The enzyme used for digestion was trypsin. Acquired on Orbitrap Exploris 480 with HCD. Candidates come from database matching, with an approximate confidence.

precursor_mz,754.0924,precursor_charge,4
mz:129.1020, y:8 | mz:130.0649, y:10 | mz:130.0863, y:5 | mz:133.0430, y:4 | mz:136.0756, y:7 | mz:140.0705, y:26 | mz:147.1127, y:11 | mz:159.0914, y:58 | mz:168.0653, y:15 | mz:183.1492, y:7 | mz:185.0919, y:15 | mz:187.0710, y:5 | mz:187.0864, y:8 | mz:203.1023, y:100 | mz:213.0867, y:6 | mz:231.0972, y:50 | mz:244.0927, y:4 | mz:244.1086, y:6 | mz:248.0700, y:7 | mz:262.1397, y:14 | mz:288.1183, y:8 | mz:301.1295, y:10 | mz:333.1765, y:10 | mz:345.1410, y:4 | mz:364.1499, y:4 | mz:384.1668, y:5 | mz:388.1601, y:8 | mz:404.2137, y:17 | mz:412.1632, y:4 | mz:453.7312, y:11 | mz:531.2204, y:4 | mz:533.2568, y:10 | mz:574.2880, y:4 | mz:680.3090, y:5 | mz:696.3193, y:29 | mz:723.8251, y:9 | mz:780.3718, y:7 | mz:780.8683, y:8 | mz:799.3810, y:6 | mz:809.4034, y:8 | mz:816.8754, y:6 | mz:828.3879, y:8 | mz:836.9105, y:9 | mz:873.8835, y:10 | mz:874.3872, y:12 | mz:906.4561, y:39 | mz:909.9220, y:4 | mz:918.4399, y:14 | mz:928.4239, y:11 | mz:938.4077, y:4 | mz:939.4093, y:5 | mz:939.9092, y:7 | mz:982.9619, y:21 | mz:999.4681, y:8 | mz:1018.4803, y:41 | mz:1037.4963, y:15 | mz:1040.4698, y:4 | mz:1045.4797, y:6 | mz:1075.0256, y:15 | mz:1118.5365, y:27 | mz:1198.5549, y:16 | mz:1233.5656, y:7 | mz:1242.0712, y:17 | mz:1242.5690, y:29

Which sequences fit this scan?
TEGGWSC(cam)SLAEYIRHNDMPIYEAADK [0.99]

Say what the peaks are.
203.10 (a2), 159.09 (Imm-W), 231.10 (b2), 1018.48 (y17^2+), 906.46 (y8), 696.32 (y6), 1242.57 (y21^2+ M+1), 1118.54 (y19^2+), 982.96 (y16^2+), 1242.07 (y21^2+), 404.21 (y4), 1198.55 (y20^2+), 1037.50 (y9), 1075.03 (y18^2+), 918.44 (y15^2+), 262.14 (y2), 453.73 (y8^2+), 147.11 (y1), 928.42 (y24^3+), 533.26 (y5), 301.13 (int. GGW), 333.18 (y3), 836.91 (y14^2+), 129.10 (y1-H2O), 809.40 (y7), 388.16 (int. GGWS), 828.39 (y21^3+), 780.87 (y13^2+ M+1), 288.12 (b3), 248.07 (int. SC(cam)), 780.37 (y13^2+), 136.08 (Imm-Y), 1233.57 (y21-NH3^2+), 213.09 (b2-H2O), 244.11 (int. GW), 130.09 (y1-NH3), 187.07 (int. EG), 244.09 (int. EGG), 133.04 (Imm-C(cam)), 574.29 (int. PIYEA), 364.15 (int. AEY), 909.92 (y15-NH3^2+), 531.22 (b5), 345.14 (b4)

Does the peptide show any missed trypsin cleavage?
missed=1; after R14.